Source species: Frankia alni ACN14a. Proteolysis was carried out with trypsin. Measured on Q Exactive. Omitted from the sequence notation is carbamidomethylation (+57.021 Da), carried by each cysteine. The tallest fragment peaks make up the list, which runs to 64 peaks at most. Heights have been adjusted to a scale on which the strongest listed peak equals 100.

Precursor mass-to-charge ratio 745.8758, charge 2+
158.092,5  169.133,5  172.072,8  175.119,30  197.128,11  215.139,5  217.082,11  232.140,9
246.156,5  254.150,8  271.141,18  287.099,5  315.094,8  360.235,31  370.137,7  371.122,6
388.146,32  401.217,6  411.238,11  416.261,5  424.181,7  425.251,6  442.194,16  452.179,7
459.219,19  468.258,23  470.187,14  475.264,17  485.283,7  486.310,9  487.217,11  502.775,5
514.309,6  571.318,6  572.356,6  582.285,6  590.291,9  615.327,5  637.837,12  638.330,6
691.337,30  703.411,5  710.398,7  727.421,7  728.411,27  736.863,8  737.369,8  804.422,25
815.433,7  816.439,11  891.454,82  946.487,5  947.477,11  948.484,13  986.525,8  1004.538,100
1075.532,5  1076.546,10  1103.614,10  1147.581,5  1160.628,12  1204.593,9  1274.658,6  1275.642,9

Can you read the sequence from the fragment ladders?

The precursor at m/z 745.8758, charge 2+, has a neutral mass of 1489.737 Da.

Reading the y ions from the C-terminus, with water plus a proton (19.018) as the start:
y1 175.119: +156.101 = R
y2 232.140: +57.021 = G
y3 360.235: +128.095 = K
y4 475.264: +115.029 = D
y5 590.291: +115.027 = D
y6 691.337: +101.046 = T
y7 804.422: +113.085 = L/I
y8 891.454: +87.032 = S
y9 1004.538: +113.084 = L/I
y10 1103.614: +99.076 = V
y11 1160.628: +57.014 = G
y12 1274.658: +114.030 = N
Last y ion to whole peptide (MH+): 216.09 = a gap consistent with D + T, or E + S

b series, read from the N-terminus, beginning at a proton (1.007):
b2 217.082: +216.075 = a gap consistent with D + T, or E + S
b4 388.146: +171.064 = a gap consistent with G + N
b5 487.217: +99.071 = V

These singly charged ions give only part of the sequence: {216.075}NGVLSLTDDKGR. L stands for leucine or isoleucine, which have the same mass.

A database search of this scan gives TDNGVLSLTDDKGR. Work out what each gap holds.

- TD: calculated 216.075, observed 216.075
Total: 1489.737 Da calculated, 1489.737 Da from the precursor.

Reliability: very strong
Explained peaks:
ion	m/z
y1-NH3	158.092
internal NG	172.072
y1	175.119
internal LT-H2O	197.128
internal LT	215.139
b2	217.082
y2	232.140
internal NGV	271.141
internal DNG	287.099
y3	360.235
b4-H2O	370.137
b4-NH3	371.122
b4	388.146
a5	459.219
b5-NH3	470.187
y4	475.264
b5	487.217
y9++	502.775
b6-H2O	582.285
y5	590.291
y12++	637.837
y6	691.337
precursor-H2O++	736.863
precursor-NH3++	737.369
y7	804.422
y8	891.454
y9-H2O	986.525
y9	1004.538
y10	1103.614
y11	1160.628
y12	1274.658